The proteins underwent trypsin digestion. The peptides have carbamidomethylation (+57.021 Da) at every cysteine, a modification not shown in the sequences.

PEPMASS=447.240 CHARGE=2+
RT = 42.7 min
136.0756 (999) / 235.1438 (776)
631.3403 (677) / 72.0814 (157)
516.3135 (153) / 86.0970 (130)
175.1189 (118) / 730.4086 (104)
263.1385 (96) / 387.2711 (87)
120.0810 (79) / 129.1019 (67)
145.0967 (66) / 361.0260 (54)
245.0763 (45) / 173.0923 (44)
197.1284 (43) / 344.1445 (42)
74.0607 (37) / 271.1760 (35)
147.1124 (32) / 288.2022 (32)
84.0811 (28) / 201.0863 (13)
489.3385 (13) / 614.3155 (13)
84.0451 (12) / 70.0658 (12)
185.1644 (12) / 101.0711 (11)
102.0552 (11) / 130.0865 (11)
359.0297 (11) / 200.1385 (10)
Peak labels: y1 175.1189; y2 288.2022; y3 387.2711; y4 516.3135; y5 631.3403; y6 730.4086; b2 263.1385; y2-NH3 271.1760; y5-NH3 614.3155; a2 235.1438; int(DE) 245.0763; int(VDE) 344.1445; Imm-V 72.0814; Imm-E-H2O 84.0451; Imm-L/I 86.0970; Imm-E 102.0552; Imm-Y 136.0756
Ranking:
1. YVDEVIR [firm, 99%]
Molecular formula: C40H64N10O13 | Monoisotopic mass: 892.4654 Da | Bonds covered: 6 of 6 | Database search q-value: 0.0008 | Measured neutral mass: 892.465 Da | Order not fixed by the main ion series: none